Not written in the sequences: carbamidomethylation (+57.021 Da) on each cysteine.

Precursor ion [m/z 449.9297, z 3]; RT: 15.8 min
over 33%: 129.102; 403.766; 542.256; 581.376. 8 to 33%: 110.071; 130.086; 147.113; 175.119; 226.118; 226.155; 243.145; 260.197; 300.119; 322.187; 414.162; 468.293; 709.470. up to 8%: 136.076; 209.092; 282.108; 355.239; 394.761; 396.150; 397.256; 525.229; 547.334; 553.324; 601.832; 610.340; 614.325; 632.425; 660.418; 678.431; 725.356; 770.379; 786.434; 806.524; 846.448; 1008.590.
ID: KNPSDPKLAHLK
Assignment confidence: confident
Formula: C60H102N18O17; Calculated monoisotopic mass: 1346.7670 Da; Cleavages seen: 10 of 11; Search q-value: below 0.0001; Organism: Homo sapiens; Observed mass: 1346.767 Da; Stretches of unproven order: S4-D5
Peak annotations: {"110.071": "immonium H", "129.102": "y1-H2O", "130.086": "y1-NH3", "147.113": "y1", "226.118": "b2-NH3", "226.155": "internal-PK", "243.145": "b2", "260.197": "y2", "282.108": "internal-PSD-H2O", "300.119": "internal-PSD", "322.187": "b3-H2O", "355.239": "y6 2+", "397.256": "y3", "403.766": "y7 2+", "414.162": "internal-NPSD", "468.293": "y4", "525.229": "b5-NH3", "542.256": "b5", "547.334": "internal-PKLAH", "553.324": "y10 2+", "581.376": "y5", "601.832": "y11-NH3 2+", "610.340": "y11 2+", "660.418": "internal-PKLAHL", "709.470": "y6", "806.524": "y7", "1008.590": "y9"}

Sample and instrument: Organism(s): Homo sapiens. The peptides result from digestion with trypsin. The spectra were recorded with HCD fragmentation.